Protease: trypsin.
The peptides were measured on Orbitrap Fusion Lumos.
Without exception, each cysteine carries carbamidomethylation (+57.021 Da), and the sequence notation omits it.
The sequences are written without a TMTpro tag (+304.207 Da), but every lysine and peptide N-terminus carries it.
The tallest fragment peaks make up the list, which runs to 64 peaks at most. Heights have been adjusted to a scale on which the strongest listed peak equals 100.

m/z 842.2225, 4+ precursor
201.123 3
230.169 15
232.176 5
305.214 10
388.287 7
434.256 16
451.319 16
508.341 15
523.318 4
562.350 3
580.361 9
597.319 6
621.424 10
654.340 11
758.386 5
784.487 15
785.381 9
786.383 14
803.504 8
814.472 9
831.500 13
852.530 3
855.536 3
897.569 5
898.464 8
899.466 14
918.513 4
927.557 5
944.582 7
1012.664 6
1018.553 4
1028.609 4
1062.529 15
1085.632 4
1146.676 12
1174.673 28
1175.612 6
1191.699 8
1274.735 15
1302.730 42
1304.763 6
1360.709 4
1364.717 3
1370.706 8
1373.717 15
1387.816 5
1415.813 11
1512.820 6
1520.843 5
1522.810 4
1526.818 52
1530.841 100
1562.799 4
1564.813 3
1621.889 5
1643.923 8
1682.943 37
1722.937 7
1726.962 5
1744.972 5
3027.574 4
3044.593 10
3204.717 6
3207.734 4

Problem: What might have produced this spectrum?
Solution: RIQEITEQLDITTSEYEKEK, 99%

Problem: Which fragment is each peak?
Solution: y1 (451.319), y2 (580.361), y3 (1012.664), y5 (1304.763), y7 (1520.843), y8 (1621.889), y9 (1722.937), y10²⁺ (918.513), b4 (831.500), b5 (944.582), b6²⁺ (523.318), b7 (1174.673), b8 (1302.730), b9 (1415.813), b10 (1530.841), b11 (1643.923), b12 (1744.972), y2-H2O (562.350), b4-NH3 (814.472), b5-NH3 (927.557), b6-NH3 (1028.609), b10-H2O (1512.820), b12-H2O (1726.962), a4 (803.504), a7 (1146.676), a8 (1274.735), a9 (1387.816), whole tag (305.214)
Further peaks fit a co-eluting peptide: EYGMIYLGK/2 at m/z 841.48, with y2 (508.341), b2 (597.319), y3 (621.424), b3 (654.340), y4 (784.487), b4 (785.381), y5 (897.569), b5 (898.464), y7 (1085.632)